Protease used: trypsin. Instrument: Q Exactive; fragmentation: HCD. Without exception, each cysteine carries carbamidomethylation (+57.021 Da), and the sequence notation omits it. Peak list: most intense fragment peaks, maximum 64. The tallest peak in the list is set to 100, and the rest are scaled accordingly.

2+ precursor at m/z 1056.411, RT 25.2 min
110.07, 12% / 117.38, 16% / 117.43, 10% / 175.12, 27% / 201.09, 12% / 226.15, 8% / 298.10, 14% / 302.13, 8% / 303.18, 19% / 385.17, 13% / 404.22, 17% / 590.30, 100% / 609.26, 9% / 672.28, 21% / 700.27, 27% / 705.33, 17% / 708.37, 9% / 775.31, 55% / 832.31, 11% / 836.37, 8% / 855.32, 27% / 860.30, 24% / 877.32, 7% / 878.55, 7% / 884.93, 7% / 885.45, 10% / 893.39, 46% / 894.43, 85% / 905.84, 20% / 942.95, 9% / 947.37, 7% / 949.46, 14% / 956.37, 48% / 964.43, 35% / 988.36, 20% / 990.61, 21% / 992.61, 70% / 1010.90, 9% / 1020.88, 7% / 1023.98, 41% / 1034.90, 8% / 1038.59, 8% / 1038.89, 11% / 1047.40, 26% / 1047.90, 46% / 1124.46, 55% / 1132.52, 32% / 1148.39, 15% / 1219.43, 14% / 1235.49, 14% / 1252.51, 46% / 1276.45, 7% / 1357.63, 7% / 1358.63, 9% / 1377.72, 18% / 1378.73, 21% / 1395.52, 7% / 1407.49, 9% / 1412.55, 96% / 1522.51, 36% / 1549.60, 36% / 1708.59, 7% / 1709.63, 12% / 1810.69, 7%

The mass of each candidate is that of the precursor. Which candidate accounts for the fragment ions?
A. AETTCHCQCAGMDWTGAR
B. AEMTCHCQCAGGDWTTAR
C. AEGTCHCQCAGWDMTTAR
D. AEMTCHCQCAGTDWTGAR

Candidate A: AETTCHCQCAGMDWTGAR. In terms of matched b and y ions, the counts are 30 for A, 4 for B, 5 for C and 11 for D.

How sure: near certain, 99%
Matched peaks: 110.07 is imm(H), 175.12 is y1, 201.09 is b2, 298.10 is internal-CH, 302.13 is b3, 303.18 is y3, 385.17 is b4-H2O, 404.22 is y4, 590.30 is y5, 672.28 is a6, 700.27 is b6, 705.33 is y6, 775.31 is y13++, 832.31 is a7, 836.37 is y7, 855.32 is y14++, 860.30 is b7, 893.39 is y8, 905.84 is y15++, 947.37 is y16-H2O++, 956.37 is y16++, 964.43 is y9, 988.36 is b8, 1020.88 is y17++, 1047.40 is parent-H2O++, 1047.90 is parent-NH3++, 1124.46 is y10, 1148.39 is b9, 1219.43 is b10, 1235.49 is y11-NH3, 1252.51 is y11, 1276.45 is b11, 1395.52 is y12-NH3, 1407.49 is b12, 1412.55 is y12, 1522.51 is b13, 1549.60 is y13, 1708.59 is b14, 1709.63 is y14, 1810.69 is y15